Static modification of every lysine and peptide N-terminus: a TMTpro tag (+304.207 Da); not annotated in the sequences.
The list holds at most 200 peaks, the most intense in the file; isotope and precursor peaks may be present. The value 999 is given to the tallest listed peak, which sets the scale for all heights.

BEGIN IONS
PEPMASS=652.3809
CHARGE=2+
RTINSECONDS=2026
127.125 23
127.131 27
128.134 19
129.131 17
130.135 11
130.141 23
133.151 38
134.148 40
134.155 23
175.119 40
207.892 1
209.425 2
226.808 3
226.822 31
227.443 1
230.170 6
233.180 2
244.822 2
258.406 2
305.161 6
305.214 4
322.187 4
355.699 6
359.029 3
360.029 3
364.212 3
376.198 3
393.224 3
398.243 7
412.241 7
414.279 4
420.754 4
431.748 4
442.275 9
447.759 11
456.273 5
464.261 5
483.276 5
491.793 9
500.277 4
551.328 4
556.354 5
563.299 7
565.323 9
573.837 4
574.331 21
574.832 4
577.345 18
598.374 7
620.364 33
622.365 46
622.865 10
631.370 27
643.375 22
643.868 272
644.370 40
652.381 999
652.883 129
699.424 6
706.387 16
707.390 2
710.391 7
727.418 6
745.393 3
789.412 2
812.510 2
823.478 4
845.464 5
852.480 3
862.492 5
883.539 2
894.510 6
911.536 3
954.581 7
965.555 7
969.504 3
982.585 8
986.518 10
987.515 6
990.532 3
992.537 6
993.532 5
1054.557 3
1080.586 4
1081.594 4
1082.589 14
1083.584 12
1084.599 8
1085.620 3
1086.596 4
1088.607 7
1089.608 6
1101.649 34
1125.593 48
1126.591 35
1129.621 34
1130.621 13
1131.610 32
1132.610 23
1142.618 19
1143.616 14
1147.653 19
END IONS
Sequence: HREIAAFR
Confidence: high, 99%
Molecular formula: C52[13C]7H95N17[15N]2O14; Mass error: -0.7 ppm; Intensity explained: 75%; Cleavages seen: 7 of 7; Observed mass: 1302.747 Da; Order not shown by the fragments: none
Fragment assignments:
652.381  precursor++
643.868  precursor-NH3++
652.883  precursor++ isotope
134.148  tag reporter
644.370  precursor-NH3++ isotope
175.119  y1
133.151  tag reporter
127.131  tag reporter
127.125  tag reporter
130.141  tag reporter
134.155  tag reporter
643.375  precursor-H2O++
128.134  tag reporter
577.345  y5
129.131  tag reporter
706.387  y6
447.759  b5-NH3++
130.135  tag reporter
442.275  b1
565.323  b7++
491.793  b6++
412.241  b4-NH3++
965.555  b6-NH3
710.391  b3-NH3
598.374  b2
727.418  b3
699.424  a3
894.510  b5-NH3
305.161  y2-NH3
845.464  y7-NH3
862.492  y7
483.276  b6-NH3++
456.273  b5++
464.261  y4
823.478  b4-NH3
431.748  y7++
322.187  y2
414.279  a1
305.214  whole tag
420.754  b4++
393.224  y3
911.536  b5
376.198  y3-NH3
883.539  a5
707.390  y6 isotope

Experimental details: The digest was prepared with trypsin. What were the spectra measured on? Orbitrap Fusion Lumos.